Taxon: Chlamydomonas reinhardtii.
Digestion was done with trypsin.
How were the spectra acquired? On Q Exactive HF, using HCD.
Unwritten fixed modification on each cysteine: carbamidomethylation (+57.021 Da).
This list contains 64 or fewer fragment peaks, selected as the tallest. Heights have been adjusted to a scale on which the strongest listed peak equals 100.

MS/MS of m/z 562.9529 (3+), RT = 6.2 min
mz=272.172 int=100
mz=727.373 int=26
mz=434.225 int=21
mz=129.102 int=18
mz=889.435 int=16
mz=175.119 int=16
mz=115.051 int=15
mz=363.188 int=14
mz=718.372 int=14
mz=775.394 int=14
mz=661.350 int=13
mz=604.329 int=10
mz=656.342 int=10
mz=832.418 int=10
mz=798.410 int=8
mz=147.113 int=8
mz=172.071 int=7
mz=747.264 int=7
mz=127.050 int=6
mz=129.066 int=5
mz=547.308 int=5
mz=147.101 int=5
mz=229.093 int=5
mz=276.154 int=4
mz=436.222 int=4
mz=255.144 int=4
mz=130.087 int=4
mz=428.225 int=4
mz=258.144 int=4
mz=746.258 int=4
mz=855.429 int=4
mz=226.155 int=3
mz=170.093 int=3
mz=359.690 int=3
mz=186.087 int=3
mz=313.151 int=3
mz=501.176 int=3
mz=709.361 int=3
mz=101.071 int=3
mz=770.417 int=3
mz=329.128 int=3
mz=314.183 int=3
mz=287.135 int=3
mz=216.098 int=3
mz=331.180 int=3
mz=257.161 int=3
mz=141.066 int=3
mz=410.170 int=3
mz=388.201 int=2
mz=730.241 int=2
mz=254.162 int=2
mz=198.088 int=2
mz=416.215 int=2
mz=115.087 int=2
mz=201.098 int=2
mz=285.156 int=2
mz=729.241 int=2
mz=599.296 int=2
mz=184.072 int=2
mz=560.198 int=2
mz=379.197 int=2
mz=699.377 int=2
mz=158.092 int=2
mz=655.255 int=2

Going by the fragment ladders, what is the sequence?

Neutral precursor mass: 1685.837 Da, from m/z 562.9529 at charge 3+.

The y ladder begins at 19.018 (water plus a proton) and is read from the C-terminus:
y1 147.113: +128.095 = K
y2 276.154: +129.041 = E
y3 363.188: +87.034 = S
y4 434.225: +71.037 = A
y5 547.308: +113.083 = L/I
y6 604.329: +57.021 = G
y7 661.350: +57.021 = G
y8 718.372: +57.022 = G
y9 775.394: +57.022 = G
y10 832.418: +57.024 = G
y11 889.435: +57.017 = G
Last y ion to MH+: 797.41 = residues left unassigned

b series read N-terminus first; origin at a proton (1.007):
b2 226.155: +225.148 = possibly K + P
b ion 656.342: +430.187 = residues left unassigned
b ion 727.373: +71.031 = A
b ion 798.410: +71.037 = A
b ion 855.429: +57.019 = G

Result: (225.148 Da)(430.187 Da)AAGGGGGGLASEK, incomplete where a mass is shown. Leu and Ile weigh the same, so both are written L.

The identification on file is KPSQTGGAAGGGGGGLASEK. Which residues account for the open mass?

225.148 Da is KP, whose residues add up to 225.148.
430.187 Da is SQTGG, whose residues add up to 430.181.
Its calculated mass is 1685.833 Da, and the precursor gives 1685.837.

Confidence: 99%
Fragment ions: 101.071 -> Imm-Q | 115.051 -> int. GG | 129.066 -> int. GA | 129.102 -> y1-18 | 130.087 -> y1-17 | 147.113 -> y1 | 172.071 -> int. GGG | 186.087 -> int. GGA | 198.088 -> int. SQ-18 | 216.098 -> int. SQ | 226.155 -> b2 | 229.093 -> int. GGGG | 258.144 -> y2-18 | 276.154 -> y2 | 285.156 -> int. GGGL | 287.135 -> int. QTG | 313.151 -> int. PSQ | 331.180 -> y7^2 | 359.690 -> y8^2 | 363.188 -> y3 | 379.197 -> y9-18^2 | 388.201 -> y9^2 | 416.215 -> y4-18 | 434.225 -> y4 | 547.308 -> y5 | 604.329 -> y6 | 656.342 -> b7 | 661.350 -> y7 | 699.377 -> a8 | 709.361 -> b8-18 | 718.372 -> y8 | 727.373 -> b8 | 770.417 -> a9 | 775.394 -> y9 | 798.410 -> b9 | 832.418 -> y10 | 855.429 -> b10 | 889.435 -> y11